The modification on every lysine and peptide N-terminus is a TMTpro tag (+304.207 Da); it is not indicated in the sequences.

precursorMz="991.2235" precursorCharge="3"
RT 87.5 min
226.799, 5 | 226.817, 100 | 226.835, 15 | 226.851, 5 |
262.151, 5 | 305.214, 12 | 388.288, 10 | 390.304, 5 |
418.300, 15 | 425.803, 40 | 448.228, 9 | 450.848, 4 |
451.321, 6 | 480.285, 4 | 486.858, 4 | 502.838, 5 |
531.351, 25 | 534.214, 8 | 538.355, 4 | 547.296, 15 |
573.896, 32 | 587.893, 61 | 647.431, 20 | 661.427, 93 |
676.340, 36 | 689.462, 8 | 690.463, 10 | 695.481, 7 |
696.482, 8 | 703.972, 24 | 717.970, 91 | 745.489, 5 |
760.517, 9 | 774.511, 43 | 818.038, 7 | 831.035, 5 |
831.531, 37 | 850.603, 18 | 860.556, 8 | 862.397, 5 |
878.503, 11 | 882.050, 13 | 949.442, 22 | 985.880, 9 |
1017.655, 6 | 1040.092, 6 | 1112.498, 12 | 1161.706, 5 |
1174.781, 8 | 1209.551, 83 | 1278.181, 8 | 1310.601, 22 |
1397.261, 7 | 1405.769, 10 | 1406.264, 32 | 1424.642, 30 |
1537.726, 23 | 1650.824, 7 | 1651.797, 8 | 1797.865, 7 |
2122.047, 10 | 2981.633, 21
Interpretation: LKPGGIFLLNTPYSADEVWSR
Est. probability: 99%
Alternatives: none in contention
Calculated monoisotopic mass: 2970.6464 Da
Cleavages seen: 17 of 20
Measured neutral mass: 2970.649 Da
Residues whose order the peaks leave open: P3-G4, A15-D16, S20-R21
Peak assignments:
226.799, 5 (?) | 226.817, 100 (?) | 226.835, 15 (?) | 226.851, 5 (?) |
262.151, 5 (y2+) | 305.214, 12 (cleaved tag) | 388.288, 10 (?) | 390.304, 5 (a1+) |
418.300, 15 (b1+) | 425.803, 40 (b2++) | 448.228, 9 (y3+) | 450.848, 4 (?) |
451.321, 6 (?) | 480.285, 4 (?) | 486.858, 4 (?) | 502.838, 5 (b4++) |
531.351, 25 (b5++) | 534.214, 8 (internal-PYSAD) | 538.355, 4 (?) | 547.296, 15 (y4+) |
573.896, 32 (?) | 587.893, 61 (b6++) | 647.431, 20 (?) | 661.427, 93 (b7++) |
676.340, 36 (y5+) | 689.462, 8 (?) | 690.463, 10 (?) | 695.481, 7 (?) |
696.482, 8 (?) | 703.972, 24 (?) | 717.970, 91 (b8++) | 745.489, 5 (?) |
760.517, 9 (?) | 774.511, 43 (b9++) | 818.038, 7 (?) | 831.035, 5 (?) |
831.531, 37 (b10++) | 850.603, 18 (b2+) | 860.556, 8 (?) | 862.397, 5 (y7+) |
878.503, 11 (?) | 882.050, 13 (b11++) | 949.442, 22 (y8+) | 985.880, 9 (?) |
1017.655, 6 (?) | 1040.092, 6 (?) | 1112.498, 12 (y9+) | 1161.706, 5 (?) |
1174.781, 8 (b6+) | 1209.551, 83 (y10+) | 1278.181, 8 (?) | 1310.601, 22 (y11+) |
1397.261, 7 (?) | 1405.769, 10 (?) | 1406.264, 32 (?) | 1424.642, 30 (y12+) |
1537.726, 23 (y13+) | 1650.824, 7 (y14+) | 1651.797, 8 (?) | 1797.865, 7 (y15+) |
2122.047, 10 (y19+) | 2981.633, 21 (?)

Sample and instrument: The peptides come from proteins digested with trypsin. What were the spectra measured on? Orbitrap Fusion Lumos.